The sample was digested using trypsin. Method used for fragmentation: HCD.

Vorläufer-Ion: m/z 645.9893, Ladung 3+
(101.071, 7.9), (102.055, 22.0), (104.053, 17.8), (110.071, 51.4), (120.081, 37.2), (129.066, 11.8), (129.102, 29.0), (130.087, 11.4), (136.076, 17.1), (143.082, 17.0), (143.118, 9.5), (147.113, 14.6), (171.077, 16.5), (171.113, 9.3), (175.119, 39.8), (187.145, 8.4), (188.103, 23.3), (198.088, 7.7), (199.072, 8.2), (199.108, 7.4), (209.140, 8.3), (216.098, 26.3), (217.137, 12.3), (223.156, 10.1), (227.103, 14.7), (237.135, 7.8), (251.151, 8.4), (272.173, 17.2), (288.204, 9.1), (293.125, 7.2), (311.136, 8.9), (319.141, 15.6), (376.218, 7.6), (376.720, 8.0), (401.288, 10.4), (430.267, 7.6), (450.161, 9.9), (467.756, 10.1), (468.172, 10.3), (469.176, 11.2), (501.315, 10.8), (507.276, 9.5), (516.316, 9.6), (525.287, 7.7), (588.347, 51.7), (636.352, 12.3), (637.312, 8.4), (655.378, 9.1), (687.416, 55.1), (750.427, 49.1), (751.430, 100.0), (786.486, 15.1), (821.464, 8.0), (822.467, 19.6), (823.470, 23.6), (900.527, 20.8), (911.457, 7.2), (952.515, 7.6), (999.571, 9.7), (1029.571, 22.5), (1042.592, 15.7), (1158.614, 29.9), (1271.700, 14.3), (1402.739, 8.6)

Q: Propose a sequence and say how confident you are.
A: NTNGFMLEENVVSTKPR [90%]

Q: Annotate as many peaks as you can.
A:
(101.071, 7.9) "?", (102.055, 22.0) "imm E", (104.053, 17.8) "imm M", (110.071, 51.4) "?", (120.081, 37.2) "imm F", (129.066, 11.8) "?", (129.102, 29.0) "?", (130.087, 11.4) "?", (136.076, 17.1) "?", (143.082, 17.0) "?", (143.118, 9.5) "?", (147.113, 14.6) "?", (171.077, 16.5) "?", (171.113, 9.3) "?", (175.119, 39.8) "y1", (187.145, 8.4) "?", (188.103, 23.3) "a2", (198.088, 7.7) "b2-H2O", (199.072, 8.2) "b2-NH3", (199.108, 7.4) "?", (209.140, 8.3) "?", (216.098, 26.3) "b2", (217.137, 12.3) "?", (223.156, 10.1) "?", (227.103, 14.7) "?", (237.135, 7.8) "?", (251.151, 8.4) "?", (272.173, 17.2) "y2", (288.204, 9.1) "?", (293.125, 7.2) "?", (311.136, 8.9) "?", (319.141, 15.6) "NGF internal", (376.218, 7.6) "?", (376.720, 8.0) "?", (401.288, 10.4) "?", (430.267, 7.6) "?", (450.161, 9.9) "?", (467.756, 10.1) "?", (468.172, 10.3) "?", (469.176, 11.2) "?", (501.315, 10.8) "y4", (507.276, 9.5) "?", (516.316, 9.6) "?", (525.287, 7.7) "?", (588.347, 51.7) "y5", (636.352, 12.3) "y11++", (637.312, 8.4) "?", (655.378, 9.1) "?", (687.416, 55.1) "y6", (750.427, 49.1) "?", (751.430, 100.0) "?", (786.486, 15.1) "y7", (821.464, 8.0) "?", (822.467, 19.6) "?", (823.470, 23.6) "?", (900.527, 20.8) "y8", (911.457, 7.2) "y16++", (952.515, 7.6) "?", (999.571, 9.7) "?", (1029.571, 22.5) "y9", (1042.592, 15.7) "?", (1158.614, 29.9) "y10", (1271.700, 14.3) "y11", (1402.739, 8.6) "y12"

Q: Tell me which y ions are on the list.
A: y1, y2, y4, y5, y6, y7, y8, y9, y10, y11, y12 and y16.

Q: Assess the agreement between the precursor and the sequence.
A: By calculation the m/z is 645.9913, which means an error of -3.1 ppm.

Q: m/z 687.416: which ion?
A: m/z 687.416 corresponds to y6, i.e. the last 6 residues (VSTKPR), charge 1+.

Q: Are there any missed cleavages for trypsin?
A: There are none.